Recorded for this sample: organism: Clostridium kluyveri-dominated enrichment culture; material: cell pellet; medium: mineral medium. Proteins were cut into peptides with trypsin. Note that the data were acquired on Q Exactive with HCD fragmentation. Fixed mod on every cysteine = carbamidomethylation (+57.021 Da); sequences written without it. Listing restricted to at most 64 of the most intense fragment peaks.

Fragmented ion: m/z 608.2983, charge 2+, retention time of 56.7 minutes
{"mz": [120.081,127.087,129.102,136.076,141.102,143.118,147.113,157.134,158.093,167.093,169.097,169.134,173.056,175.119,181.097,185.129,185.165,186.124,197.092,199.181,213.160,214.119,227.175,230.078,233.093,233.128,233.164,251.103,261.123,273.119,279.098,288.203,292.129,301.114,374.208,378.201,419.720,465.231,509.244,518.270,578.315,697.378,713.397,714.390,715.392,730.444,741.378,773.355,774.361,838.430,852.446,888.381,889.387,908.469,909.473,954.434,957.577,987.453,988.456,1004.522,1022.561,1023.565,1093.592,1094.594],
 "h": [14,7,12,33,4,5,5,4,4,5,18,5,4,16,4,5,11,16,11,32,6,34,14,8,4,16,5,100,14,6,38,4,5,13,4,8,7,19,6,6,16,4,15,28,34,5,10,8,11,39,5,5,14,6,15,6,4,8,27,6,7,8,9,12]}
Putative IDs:
1. DYVPYISSGSK (99%)
Modified residues: none | Formula: C55H82N12O19 | Theoretical neutral mass: 1214.5819 Da | Bond coverage: 7 of 10 | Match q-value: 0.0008 | Observed mass: 1214.582 Da | Residues the ladder does not order: D1-Y2, S8-S10
Peak annotations: {"y1-H2O": 129.102, "Imm-Y": 136.076, "y1": 147.113, "a2": 251.103, "b2": 279.098, "int PYI": 374.208, "y4": 378.201, "y8^2": 419.720, "y5": 465.231, "y6": 578.315, "y7": 741.378, "y8": 838.430}